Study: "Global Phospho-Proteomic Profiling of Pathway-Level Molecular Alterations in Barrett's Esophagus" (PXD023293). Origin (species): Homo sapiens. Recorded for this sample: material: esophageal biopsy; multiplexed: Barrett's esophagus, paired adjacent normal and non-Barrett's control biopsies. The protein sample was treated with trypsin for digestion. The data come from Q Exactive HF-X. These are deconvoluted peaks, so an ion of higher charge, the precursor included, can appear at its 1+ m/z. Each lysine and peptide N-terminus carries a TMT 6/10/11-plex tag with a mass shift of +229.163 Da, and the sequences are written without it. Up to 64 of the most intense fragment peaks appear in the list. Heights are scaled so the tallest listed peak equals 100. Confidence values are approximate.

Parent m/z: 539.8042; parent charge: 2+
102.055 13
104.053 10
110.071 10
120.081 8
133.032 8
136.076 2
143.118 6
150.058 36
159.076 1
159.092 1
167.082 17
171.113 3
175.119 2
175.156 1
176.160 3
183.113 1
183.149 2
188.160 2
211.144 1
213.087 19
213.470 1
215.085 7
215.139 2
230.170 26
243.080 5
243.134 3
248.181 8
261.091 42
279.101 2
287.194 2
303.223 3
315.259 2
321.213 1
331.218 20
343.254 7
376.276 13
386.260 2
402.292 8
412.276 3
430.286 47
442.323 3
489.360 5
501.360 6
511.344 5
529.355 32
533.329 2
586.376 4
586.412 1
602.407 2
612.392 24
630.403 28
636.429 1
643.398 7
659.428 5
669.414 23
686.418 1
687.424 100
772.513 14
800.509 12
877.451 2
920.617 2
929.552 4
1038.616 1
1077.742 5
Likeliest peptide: TVVTGIEM [confident]
PTMs: only the fixed ones; Calculated mass: 1077.5943 Da; Bonds covered: 7 of 7; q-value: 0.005; Species: Homo sapiens; Observed mass: 1077.594 Da; Stretches of unproven order: none
Identified fragments:
immonium E 102.055
immonium M 104.053
int(GI-CO) 143.118
y1 150.058
int(TG) 159.076
int(GI) 171.113
int(IE-CO) 215.139
cleaved tag 230.170
int(IE) 243.134
y2-H2O 261.091
y2 279.101
a1 303.223
b1 331.218
a2 402.292
b2-H2O 412.276
b2 430.286
a3 501.360
b3-H2O 511.344
b3 529.355
a4 602.407
b4-H2O 612.392
b4 630.403
a5 659.428
b5-H2O 669.414
b5 687.424
a6 772.513
b6 800.509
b7 929.552